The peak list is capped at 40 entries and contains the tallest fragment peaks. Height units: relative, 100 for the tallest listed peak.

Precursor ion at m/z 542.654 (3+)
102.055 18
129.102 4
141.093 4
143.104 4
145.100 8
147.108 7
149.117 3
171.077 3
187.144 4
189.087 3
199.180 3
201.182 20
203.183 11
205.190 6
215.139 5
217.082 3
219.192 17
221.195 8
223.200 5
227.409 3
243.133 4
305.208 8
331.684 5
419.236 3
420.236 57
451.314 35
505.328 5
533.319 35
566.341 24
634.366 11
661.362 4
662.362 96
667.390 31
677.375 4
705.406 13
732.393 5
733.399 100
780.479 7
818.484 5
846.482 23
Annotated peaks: y(1) +K[iTRAQ8plex] 451.314, y(2) +D 566.341, y(3) +T 667.390, y(4) +L 780.479, b(1) +[iTRAQ8plex]-D 420.236, b(2) +L 533.319, b(3) +E 662.362, b(4) +A 733.399, b(5) +L 846.482, a(2) 505.328, a(3) 634.366, a(4) 705.406, a(5) 818.484, int. LT-CO 187.144, int. TD-CO 189.087, int. LT 215.139, int. TD 217.082, int. LE 243.133, immonium E 102.055, intact tag 305.208
Top candidate: [iTRAQ8plex]-DLEALLTDK[iTRAQ8plex]
Confidence: 0.99
PTMs: an iTRAQ 8-plex tag on the N-terminus and an iTRAQ 8-plex tag on K9; Formula: C58[13C]14H124N16[15N]2O23; Monoisotopic mass: 1624.9497 Da; Share of listed intensity explained: 79%; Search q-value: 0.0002; Observed mass: 1624.940 Da; Order not shown by the fragments: none

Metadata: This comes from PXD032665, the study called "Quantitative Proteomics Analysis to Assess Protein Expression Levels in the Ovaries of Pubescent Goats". The sample was obtained from Capra hircus. Sample conditions: strain: Anhui white goat; material: ovary; itraq mix: prepubertal and pubertal ovaries. For digestion, trypsin was used. The mass spectrometer used for acquisition was Q Exactive HF.